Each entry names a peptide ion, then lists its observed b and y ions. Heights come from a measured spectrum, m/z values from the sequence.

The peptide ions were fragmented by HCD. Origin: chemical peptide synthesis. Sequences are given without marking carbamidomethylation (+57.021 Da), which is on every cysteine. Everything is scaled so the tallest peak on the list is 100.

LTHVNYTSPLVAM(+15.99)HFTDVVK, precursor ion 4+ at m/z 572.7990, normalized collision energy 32
147.11 63 y1
173.13 11 y3^2
215.14 20 b2
246.18 22 y2
345.25 25 y3
352.20 25 b3
415.21 8 b7^2
423.23 7 y7^2
451.27 21 b4
458.25 48 y12^3
460.28 7 y4
532.27 10 y9^2
561.32 21 y5
565.31 32 b5
581.80 57 y10^2
638.34 30 y11^2
686.87 100 y12^2
708.39 33 y6
728.37 33 b6
730.38 45 y13^2
829.42 9 b7
845.45 29 y7
916.45 10 b8
992.49 11 y8
1063.52 38 y9
1162.59 11 y10

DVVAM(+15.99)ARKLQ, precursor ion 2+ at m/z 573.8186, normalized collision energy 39
147.08 69 y1
215.10 100 b2
260.16 8 y2
314.17 26 b3
381.72 2 y6^2
388.26 6 y3
417.24 18 y7^2
466.77 15 y8^2
500.78 3 b9^2
516.31 4 y9^2
544.36 6 y4
615.39 23 y5
762.43 14 y6
833.47 41 y7
887.48 3 b8
932.53 18 y8

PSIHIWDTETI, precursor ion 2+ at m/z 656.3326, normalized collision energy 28
132.10 37 y1
185.09 9 b2
233.15 100 y2
298.18 3 b3
425.22 14 b7^2
435.24 41 b4
475.74 19 b8^2
540.26 39 b9^2
548.32 62 b5
590.79 33 b10^2
734.40 26 b6
764.35 8 y6
849.43 38 b7
950.47 23 b8
1079.52 74 b9
1180.56 23 b10

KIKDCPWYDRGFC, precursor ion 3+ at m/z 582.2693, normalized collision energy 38
179.05 52 y1
242.19 8 b2
323.17 2 b5^2
326.12 5 y2
370.28 3 b3
371.70 3 b6^2
383.14 2 y3
464.74 2 b7^2
485.31 4 b4
539.24 23 y4
550.73 2 y8^2
645.34 7 b5
654.27 43 y5
752.31 3 y11^2
817.33 100 y6
928.47 1 b7
1003.41 24 y7
1100.46 14 y8
1260.49 3 y9
1375.52 4 y10

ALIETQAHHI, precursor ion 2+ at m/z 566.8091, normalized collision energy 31
132.10 4 y1
185.13 73 b2
269.16 20 y2
298.21 23 b3
353.69 7 y6^2
406.22 19 y3
418.21 13 y7^2
427.26 6 b4
474.75 78 y8^2
477.26 15 y4
501.26 5 b9^2
531.29 16 y9^2
605.32 12 y5
706.36 67 y6
835.41 100 y7
864.46 4 b8
948.49 67 y8
1001.52 3 b9

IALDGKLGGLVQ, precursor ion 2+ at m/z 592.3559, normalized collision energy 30
147.08 100 y1
185.13 67 b2
246.14 23 y2
298.21 5 b3
413.24 6 b4
469.79 4 b10^2
500.30 4 y10^2
535.81 3 y11^2
586.36 5 y6
598.36 8 b6
714.45 3 y7
768.46 2 b8
771.47 23 y8
825.48 11 b9
886.50 43 y9
938.57 22 b10
999.58 41 y10
1037.64 16 b11
1070.62 27 y11

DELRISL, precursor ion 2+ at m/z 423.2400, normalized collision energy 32
132.10 23 y1
219.13 20 y2
245.08 23 b2
257.63 2 b4^2
332.22 2 y3
488.32 42 y4
514.26 34 b4
601.40 100 y5
627.35 9 b5
714.38 11 b6
730.45 5 y6

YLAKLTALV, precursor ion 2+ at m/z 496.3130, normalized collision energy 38
118.09 100 y1
231.17 38 y2
277.15 60 b2
348.19 23 b3
476.29 11 b4
516.34 4 y5
589.37 20 b5
690.42 13 b6
715.47 14 y7
761.46 33 b7
828.56 2 y8
874.54 2 b8